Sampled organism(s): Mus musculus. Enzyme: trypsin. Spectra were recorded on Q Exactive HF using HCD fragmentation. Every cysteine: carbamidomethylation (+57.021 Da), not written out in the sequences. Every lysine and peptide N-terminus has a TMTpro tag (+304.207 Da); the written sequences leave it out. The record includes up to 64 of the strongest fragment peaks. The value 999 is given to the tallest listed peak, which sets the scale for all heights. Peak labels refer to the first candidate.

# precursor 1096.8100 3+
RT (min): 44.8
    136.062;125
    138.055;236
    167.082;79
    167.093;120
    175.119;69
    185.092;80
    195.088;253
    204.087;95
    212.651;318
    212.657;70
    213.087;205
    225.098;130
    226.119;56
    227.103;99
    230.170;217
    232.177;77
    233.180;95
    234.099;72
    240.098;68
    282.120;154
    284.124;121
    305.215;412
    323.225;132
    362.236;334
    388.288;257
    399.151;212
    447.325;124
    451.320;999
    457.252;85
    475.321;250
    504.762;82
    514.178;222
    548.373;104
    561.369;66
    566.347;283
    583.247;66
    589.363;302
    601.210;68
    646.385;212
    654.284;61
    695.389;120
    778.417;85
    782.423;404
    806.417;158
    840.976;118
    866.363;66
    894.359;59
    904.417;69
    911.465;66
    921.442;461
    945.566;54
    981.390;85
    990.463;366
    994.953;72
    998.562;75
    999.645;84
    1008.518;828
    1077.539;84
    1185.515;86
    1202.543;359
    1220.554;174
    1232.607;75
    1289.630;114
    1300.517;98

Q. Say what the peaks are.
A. y1 at 451.320, y2 at 566.347, y3 at 695.389, y4 at 782.423, y5 at 911.465, y6 at 1008.518, y6++ at 504.762, y8 at 1232.607, y9 at 1289.630, y16++ at 994.953, b1 at 362.236, b2 at 475.321, b3 at 589.363, b4 at 646.385, b5 at 806.417, b6 at 921.442, b9 at 1300.517, y7-H2O at 1077.539, b6-NH3 at 904.417, b7-H3PO4 at 990.463, b9-H3PO4 at 1202.543, a2 at 447.325, a3 at 561.369, a5 at 778.417, internal SP-H2O at 167.082, internal GH-CO at 167.093, internal SP at 185.092, internal GH at 195.088, internal PD at 213.087, internal HS at 225.098, internal PE at 227.103, internal GHS at 282.120, internal PDA at 284.124, internal DPDA at 399.151, internal PDADD at 514.178, internal PDADDS at 601.210, tag ion at 305.215

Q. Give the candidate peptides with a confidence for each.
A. GLNGCDS[Phospho]PDPDADDSVGHSPESEDK
Posterior probability: 99%

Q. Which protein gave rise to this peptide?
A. Myocyte-specific enhancer factor 2C (Mef2c, Q8CFN5), residues 92 to 116.

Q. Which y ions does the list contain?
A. y1, y2, y3, y4, y5, y6, y8, y9 and y16.